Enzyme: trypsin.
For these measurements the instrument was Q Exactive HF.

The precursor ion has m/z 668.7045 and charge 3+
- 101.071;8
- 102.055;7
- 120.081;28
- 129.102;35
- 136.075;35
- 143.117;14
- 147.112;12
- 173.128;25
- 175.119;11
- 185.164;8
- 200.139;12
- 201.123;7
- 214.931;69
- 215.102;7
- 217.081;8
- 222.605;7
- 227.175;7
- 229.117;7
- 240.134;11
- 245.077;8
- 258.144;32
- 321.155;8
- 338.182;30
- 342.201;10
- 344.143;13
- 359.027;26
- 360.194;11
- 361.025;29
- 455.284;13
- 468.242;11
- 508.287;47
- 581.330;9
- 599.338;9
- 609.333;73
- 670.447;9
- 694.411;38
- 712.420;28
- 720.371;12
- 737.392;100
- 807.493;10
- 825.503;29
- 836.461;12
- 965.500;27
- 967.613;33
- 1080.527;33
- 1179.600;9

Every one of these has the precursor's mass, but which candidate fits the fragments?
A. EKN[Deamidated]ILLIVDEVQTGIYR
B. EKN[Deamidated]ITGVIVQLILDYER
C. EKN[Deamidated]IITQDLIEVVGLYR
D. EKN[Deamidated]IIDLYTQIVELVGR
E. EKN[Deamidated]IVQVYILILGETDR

Which one? A, EKN[Deamidated]ILLIVDEVQTGIYR.

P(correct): 0.95
Peaks accounted for: [(737.39, "y6"), (609.33, "y5"), (508.29, "y4"), (694.41, "b6-H2O"), (136.08, "imm. Y"), (1080.53, "y9"), (258.14, "b2"), (338.18, "y2"), (825.50, "b7"), (712.42, "b6"), (965.50, "y8"), (344.14, "internal VDE"), (455.28, "internal N[Deamidated]ILL"), (836.46, "y7"), (720.37, "y6-NH3"), (360.19, "y6-H2O^2+"), (240.13, "b2-H2O"), (468.24, "b4-H2O"), (175.12, "y1"), (807.49, "b7-H2O"), (342.20, "internal N[Deamidated]IL"), (599.34, "b5"), (1179.60, "y10"), (581.33, "b5-H2O"), (245.08, "internal DE"), (321.16, "y2-NH3"), (217.08, "internal DE-CO"), (101.07, "imm. Q"), (201.12, "internal N[Deamidated]I-CO"), (102.06, "a1"), (229.12, "internal N[Deamidated]I"), (227.18, "internal IL"), (215.10, "internal VD")]